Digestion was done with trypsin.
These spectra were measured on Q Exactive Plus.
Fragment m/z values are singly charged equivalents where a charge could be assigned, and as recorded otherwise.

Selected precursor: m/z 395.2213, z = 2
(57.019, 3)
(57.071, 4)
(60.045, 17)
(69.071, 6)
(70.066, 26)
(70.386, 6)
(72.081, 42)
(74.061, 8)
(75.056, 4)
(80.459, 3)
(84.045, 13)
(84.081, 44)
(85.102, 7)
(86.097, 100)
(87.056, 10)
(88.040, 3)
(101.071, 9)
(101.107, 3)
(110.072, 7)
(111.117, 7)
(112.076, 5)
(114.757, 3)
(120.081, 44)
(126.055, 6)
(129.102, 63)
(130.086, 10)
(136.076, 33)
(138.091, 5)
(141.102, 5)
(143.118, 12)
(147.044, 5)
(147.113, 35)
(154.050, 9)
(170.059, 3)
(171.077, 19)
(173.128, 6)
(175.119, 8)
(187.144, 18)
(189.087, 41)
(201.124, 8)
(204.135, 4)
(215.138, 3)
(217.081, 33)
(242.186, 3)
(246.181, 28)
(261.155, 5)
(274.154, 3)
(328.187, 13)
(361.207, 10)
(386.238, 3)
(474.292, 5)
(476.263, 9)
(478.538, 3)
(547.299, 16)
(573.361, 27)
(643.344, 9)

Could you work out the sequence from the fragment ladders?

Precursor m/z = 395.2213, charge = 2+, neutral mass = 788.428 Da.

y-ion series, C-terminus onward, starting at 19.018 (water plus a proton):
y1 147.113: +128.095 = K
y2 246.181: +99.068 = V
y3 361.207: +115.026 = D
y4 474.292: +113.085 = L/I
y5 573.361: +99.069 = V
Subtracting the last y ion from MH+: 216.07 = a gap that may be C + L/I, or D + T, or E + S (this step gives no order)

What the steps support is <216.07>VLDVK; they leave the rest open. Read L as L or I.

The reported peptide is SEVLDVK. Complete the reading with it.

216.07 = SE (calculated 216.075)
The peptide's calculated mass is 788.428 Da.

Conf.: near certain
Annotated peaks:
- 60.045: a1
- 72.081: immonium V
- 84.045: immonium E-H2O
- 84.081: immonium K-NH3
- 86.097: immonium L/I
- 88.040: immonium D
- 101.107: immonium K
- 129.102: y1-H2O
- 130.086: y1-NH3
- 147.113: y1
- 189.087: a2
- 217.081: b2
- 246.181: y2
- 328.187: int. VLD
- 361.207: y3
- 474.292: y4
- 573.361: y5